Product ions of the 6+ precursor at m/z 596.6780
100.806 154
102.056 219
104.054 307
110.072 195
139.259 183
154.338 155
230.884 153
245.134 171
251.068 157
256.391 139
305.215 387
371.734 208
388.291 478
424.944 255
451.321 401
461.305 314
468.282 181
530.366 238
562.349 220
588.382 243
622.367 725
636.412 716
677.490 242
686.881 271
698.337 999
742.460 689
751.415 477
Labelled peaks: 102.056 immonium E; 104.054 immonium M; 110.072 immonium H; 245.134 int(LM); 305.215 whole tag; 371.734 y(4)++; 451.321 y(1); 468.282 b(1); 530.366 int(PK[+304.2071]); 588.382 y(2); 622.367 b(5)++; 636.412 y(6)++; 686.881 b(6)++; 698.337 b(3); 742.460 y(4); 751.415 b(7)++
Putative IDs:
1. [+304.2071]-YDDLK[+304.2071]EEMTLMLNVPK[+304.2071]PGHK[+304.2071] - 0.90
Formula: C136[13C]28H268N30[15N]8O44S2
Mass error: +5.5 ppm
Explained intensity: 72%
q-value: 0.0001
Protein match: Unconventional myosin-Va (Myo5a, Q99104)
Protein positions: 1092-1111
Neutral mass: 3574.024 Da
Residues the ladder does not order: L4-K5, M8-V14, P15-K16, P17-G18

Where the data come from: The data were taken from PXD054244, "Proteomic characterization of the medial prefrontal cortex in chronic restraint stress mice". The sample originates from Mus musculus. Conditions of this sample: material: medial prefrontal cortex. Digestion of the proteins employed trypsin. Spectra from Orbitrap Fusion Lumos.